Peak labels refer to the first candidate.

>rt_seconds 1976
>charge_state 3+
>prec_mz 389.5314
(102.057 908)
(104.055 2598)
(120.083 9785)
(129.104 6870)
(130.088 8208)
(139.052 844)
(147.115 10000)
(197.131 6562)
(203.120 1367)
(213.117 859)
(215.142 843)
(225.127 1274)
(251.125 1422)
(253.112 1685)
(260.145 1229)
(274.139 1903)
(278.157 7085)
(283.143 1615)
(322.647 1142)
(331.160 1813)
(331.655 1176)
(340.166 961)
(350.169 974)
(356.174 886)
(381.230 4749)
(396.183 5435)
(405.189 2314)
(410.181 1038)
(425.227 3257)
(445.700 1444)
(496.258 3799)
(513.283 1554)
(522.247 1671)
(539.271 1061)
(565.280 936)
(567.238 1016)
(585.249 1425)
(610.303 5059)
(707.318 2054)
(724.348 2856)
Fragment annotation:
mz,ion
102.057,a1
104.055,immonium M
120.083,immonium F
129.104,y1-18
130.088,y1-17
147.115,y1
213.117,y3^2+
215.142,a2
225.127,b2-18
260.145,y2-18
278.157,y2
381.230,b3-18
425.227,y3
496.258,b4-18
522.247,y4-17
539.271,y4
610.303,b5-18
724.348,b6-18
Candidate: ELRDNNFMK
Estimated probability: 98%
Mods: none
Elemental formula: C49H79N15O16S
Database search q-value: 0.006
Taxon: Carnobacterium divergens
Residues whose order the peaks leave open: E1-N5

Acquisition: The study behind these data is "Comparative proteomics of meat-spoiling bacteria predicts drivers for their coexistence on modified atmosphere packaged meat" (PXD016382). Sample conditions: material: bacterial cells; medium: meat simulation medium; time: exponential growth phase. Protein digestion was performed with trypsin. The instrument in this experiment was Q Exactive HF-X; ions were fragmented by HCD.